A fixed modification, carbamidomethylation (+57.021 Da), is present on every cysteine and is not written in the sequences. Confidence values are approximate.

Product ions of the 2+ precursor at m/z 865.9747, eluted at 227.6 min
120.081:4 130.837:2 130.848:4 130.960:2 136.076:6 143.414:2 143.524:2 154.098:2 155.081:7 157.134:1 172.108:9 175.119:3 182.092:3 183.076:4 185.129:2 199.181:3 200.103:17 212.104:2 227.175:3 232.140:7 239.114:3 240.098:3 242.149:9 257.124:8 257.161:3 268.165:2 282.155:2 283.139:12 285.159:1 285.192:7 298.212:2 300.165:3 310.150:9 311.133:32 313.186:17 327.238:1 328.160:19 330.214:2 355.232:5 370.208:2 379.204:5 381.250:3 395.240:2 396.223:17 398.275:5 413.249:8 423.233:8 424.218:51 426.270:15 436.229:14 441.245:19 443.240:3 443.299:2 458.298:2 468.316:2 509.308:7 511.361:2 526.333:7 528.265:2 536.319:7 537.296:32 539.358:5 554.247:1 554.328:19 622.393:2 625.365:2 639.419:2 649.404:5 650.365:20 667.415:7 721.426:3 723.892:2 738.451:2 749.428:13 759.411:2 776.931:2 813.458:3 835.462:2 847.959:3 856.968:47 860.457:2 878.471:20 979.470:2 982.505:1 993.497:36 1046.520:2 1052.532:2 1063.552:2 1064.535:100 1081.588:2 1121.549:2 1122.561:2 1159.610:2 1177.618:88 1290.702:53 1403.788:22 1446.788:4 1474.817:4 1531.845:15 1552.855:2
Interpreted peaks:
175.119	y1 +R
232.140	y2 +G
379.204	y3 +F
436.229	y4 +G
650.365	y6 +LT
749.428	y7 +V
878.471	y8 +E
993.497	y9 +D
1064.535	y10 +A
1177.618	y11 +I
1290.702	y12 +L
1403.788	y13 +L
1474.817	y14 +A
1531.845	y15 +G
200.103	b2 +QA
257.124	b3 +G
328.160	b4 +A
441.245	b5 +L
554.328	b6 +L
667.415	b7 +I
738.451	b8 +A
1081.588	b11 +DEV
860.457	y8-H2O
1046.520	y10-H2O
1159.610	y11-H2O
182.092	b2-H2O
183.076	b2-NH3
239.114	b3-H2O
240.098	b3-NH3
310.150	b4-H2O
311.133	b4-NH3
423.233	b5-H2O
424.218	b5-NH3
536.319	b6-H2O
649.404	b7-H2O
721.426	b8-NH3
835.462	b9-H2O
172.108	a2
300.165	a4
413.249	a5
526.333	a6
639.419	a7
856.968	parent-H2O 2+
157.134	internal AL-CO
185.129	internal AL
199.181	internal LL-CO
227.175	internal LL
242.149	internal GAL
298.212	internal ALL
313.186	internal AGAL
355.232	internal GALL
120.081	immonium F
Leading candidate: QAGALLIADEVLTGFGR (firm, 99%)
Modifications: none; Elemental formula: C77H127N21O24; Calculated monoisotopic mass: 1729.9363 Da; Precursor error: -0.8 ppm; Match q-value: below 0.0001; Measured neutral mass: 1729.935 Da; Residues whose order the peaks leave open: Q1-A2, L12-T13

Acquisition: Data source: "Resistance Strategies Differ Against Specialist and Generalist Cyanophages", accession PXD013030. Recorded for this sample: organism: Synechococcus; treatment: uninfected. Digested with trypsin. Mass spectrometer: Q Exactive. Fragmentation method: HCD.